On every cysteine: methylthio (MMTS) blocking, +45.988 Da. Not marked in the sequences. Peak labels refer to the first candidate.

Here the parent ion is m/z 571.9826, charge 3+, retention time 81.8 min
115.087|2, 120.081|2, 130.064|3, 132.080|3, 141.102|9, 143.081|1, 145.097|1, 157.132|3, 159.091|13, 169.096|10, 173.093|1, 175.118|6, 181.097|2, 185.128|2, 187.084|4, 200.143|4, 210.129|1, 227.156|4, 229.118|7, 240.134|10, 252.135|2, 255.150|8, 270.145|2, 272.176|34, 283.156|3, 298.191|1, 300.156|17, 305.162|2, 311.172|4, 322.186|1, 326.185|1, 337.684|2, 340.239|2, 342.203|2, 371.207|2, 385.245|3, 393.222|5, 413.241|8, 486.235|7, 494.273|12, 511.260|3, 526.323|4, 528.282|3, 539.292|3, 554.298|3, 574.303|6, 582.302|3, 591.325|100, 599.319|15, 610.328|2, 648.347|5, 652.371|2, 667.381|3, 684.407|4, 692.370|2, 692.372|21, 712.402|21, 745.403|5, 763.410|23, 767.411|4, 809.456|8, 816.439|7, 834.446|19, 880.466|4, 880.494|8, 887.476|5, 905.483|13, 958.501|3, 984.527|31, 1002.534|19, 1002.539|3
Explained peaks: 115.087 is int(AA-CO), 120.081 is immonium F, 141.102 is int(PA-CO), 143.081 is int(AA), 145.097 is int(AT-CO), 157.132 is int(AL-CO), 159.091 is immonium W, 169.096 is int(PA), 173.093 is int(AT), 175.118 is y1, 185.128 is int(AL), 229.118 is int(LD), 240.134 is int(PAA), 252.135 is int(ATP-H2O), 270.145 is int(ATP), 272.176 is a2, 300.156 is int(LDA), 305.162 is y2-NH3, 311.172 is int(PAAA), 322.186 is y2, 337.684 is y6-H2O++, 342.203 is int(ILD), 393.222 is y3, 413.241 is int(ILDA), 494.273 is y4, 528.282 is b4, 574.303 is y5-NH3, 591.325 is y5, 599.319 is b5, 684.407 is a6, 692.372 is y6, 712.402 is b6, 745.403 is y7-H2O, 763.410 is y7, 809.456 is b7, 816.439 is y8-H2O, 834.446 is y8, 880.494 is b8, 887.476 is y9-H2O, 905.483 is y9, 984.527 is y10-H2O, 1002.539 is y10
Shortlist:
  WILDALPAAATPTAFR (99%)
PTMs: none
Molecular formula: C81H124N20O21
Backbone bonds with an ion: 12 of 15
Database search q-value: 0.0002

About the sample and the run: The sample analysed here came from Acipenser baerii. Comparative proteomic study of eggs and ovarian fluid collected from the same five hormonally stimulated Siberian sturgeon females in the spawning season. The aim was to characterise the protein composition of both materials and identify differentially abundant proteins and their functions. The digesting enzyme was trypsin. Instrument = Orbitrap Exploris 480.